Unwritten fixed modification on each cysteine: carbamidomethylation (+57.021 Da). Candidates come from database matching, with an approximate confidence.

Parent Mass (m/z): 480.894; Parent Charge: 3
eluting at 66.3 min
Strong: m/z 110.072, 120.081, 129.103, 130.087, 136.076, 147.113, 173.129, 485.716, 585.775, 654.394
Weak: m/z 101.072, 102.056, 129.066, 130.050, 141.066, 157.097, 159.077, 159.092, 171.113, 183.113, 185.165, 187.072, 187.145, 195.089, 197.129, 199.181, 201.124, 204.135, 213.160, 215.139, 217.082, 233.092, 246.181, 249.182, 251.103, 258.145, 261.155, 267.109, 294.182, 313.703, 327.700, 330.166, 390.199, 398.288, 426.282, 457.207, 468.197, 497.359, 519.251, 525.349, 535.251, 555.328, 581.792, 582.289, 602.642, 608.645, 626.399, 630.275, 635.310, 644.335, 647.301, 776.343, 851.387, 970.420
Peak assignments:
imm Q 101.072
imm E 102.056
imm H 110.072
y1-H2O 129.103
y1-NH3 130.087
y1 147.113
y2 204.135
internal-TVG 258.145
y3 261.155
y4 390.199
y8^2 457.207
y9^2 485.716
y10^2 535.251
y11^2 585.775
y6-NH3 630.275
y12^2 635.310
y6 647.301
y7 776.343
y9 970.420
Proposed peptide: (ac)-EVTVGHEQEEGGK [99%]
Modifications: acetylation on the N-terminus
Formula: C59H93N17O25
Theoretical neutral mass: 1439.6529 Da
Explained intensity: 44%
Bond coverage: 11 of 12
Protein match: Glutamine amidotransferase-like class 1 domain-containing protein 3, mitochondrial (GATD3, P0DPI2)
Residues: 191-203
Order taken from the database: Q8-E9

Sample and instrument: Derived from Homo sapiens. Sample conditions: method: Q Exactive, LC-MS/MS. Fragment ions were generated by HCD.